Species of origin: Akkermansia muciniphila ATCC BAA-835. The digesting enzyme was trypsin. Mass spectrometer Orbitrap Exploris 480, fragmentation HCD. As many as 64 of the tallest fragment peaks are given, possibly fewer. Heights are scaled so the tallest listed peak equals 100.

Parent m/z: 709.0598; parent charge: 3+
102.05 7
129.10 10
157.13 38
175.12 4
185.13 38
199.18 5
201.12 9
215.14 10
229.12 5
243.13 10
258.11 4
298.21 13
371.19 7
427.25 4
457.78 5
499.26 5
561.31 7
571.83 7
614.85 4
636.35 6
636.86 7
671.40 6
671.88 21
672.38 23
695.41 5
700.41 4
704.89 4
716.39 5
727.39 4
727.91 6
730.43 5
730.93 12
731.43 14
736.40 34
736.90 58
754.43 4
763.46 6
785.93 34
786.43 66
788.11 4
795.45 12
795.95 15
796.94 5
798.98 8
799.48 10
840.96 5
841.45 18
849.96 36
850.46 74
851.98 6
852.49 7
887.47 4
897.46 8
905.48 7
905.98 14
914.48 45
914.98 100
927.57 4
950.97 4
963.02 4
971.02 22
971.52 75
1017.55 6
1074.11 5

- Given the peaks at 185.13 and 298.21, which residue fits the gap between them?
  The separation is 113.08, consistent with leucine or isoleucine (L/I) at residue mass 113.08.

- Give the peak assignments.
  175.12 [y1 +R], 457.78 [y8²⁺], 571.83 [y10²⁺ +VE], 636.35 [y11²⁺ +E], 671.88 [y12²⁺ +A], 736.40 [y13²⁺ +E], 785.93 [y14²⁺ +V], 849.96 [y15²⁺ +Q], 914.48 [y16²⁺ +E], 971.02 [y17²⁺ +L], 185.13 [b2 +AL], 298.21 [b3 +L], 427.25 [b4 +E], 727.39 [y13-H2O²⁺], 840.96 [y15-H2O²⁺], 841.45 [y15-NH3²⁺], 905.48 [y16-H2O²⁺], 905.98 [y16-NH3²⁺], 157.13 [a2], 371.19 [internal-LEQ], 102.05 [E immonium], 636.86 [y11²⁺ iso1], 672.38 [y12²⁺ iso1], 736.90 [y13²⁺ iso1], 850.46 [y15²⁺ iso1]

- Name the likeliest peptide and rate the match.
  ALLEQVEAEVERQAALLSR (confidence 99%)

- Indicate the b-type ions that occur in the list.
  b2, b3 and b4.